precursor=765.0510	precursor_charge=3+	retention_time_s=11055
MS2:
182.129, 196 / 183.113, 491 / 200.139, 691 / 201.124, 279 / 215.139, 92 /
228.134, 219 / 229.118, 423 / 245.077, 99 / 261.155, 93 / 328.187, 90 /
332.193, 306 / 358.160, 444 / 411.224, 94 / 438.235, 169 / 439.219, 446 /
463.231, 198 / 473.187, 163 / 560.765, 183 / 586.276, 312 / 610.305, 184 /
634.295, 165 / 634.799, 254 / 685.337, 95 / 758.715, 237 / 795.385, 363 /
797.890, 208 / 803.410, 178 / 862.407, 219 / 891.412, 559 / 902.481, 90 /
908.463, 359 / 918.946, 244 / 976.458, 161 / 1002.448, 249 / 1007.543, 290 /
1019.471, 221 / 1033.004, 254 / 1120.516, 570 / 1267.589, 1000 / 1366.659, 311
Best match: QVLDLEDLVFTQGSHFMANK via the M+1 peak (90%)
Elemental formula: C102H158N26O32S
Calculated mass: 2291.1256 Da
Explained intensity: 86%
Bond coverage: 14 of 19
Protein's organism: Homo sapiens
Neutral mass: 2292.131 Da (M+1 peak)
Peak labels: 261.155 y2, 332.193 y3, 463.231 y4, 610.305 y5, 891.412 y8, 1019.471 y9, 1120.516 y10, 560.765 y10++, 1267.589 y11, 634.295 y11++, 1366.659 y12, 797.890 y14++, 862.407 y15++, 918.946 y16++, 976.458 y17++, 1033.004 y18++, 228.134 b2, 1002.448 y9-NH3, 438.235 b4-H2O, 439.219 b4-NH3, 795.385 b7-H2O, 908.463 b8-H2O, 1007.543 b9-H2O, 200.139 a2, 758.715 p-H2O+++, 201.124 int. LD-CO, 229.118 int. LD, 245.077 int. ED, 328.187 int. VLD, 358.160 int. DLE, 473.187 int. DLED, 634.799 y11++ isotope

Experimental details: Biological source: Homo sapiens. Digestion: trypsin. Frag. method: HCD.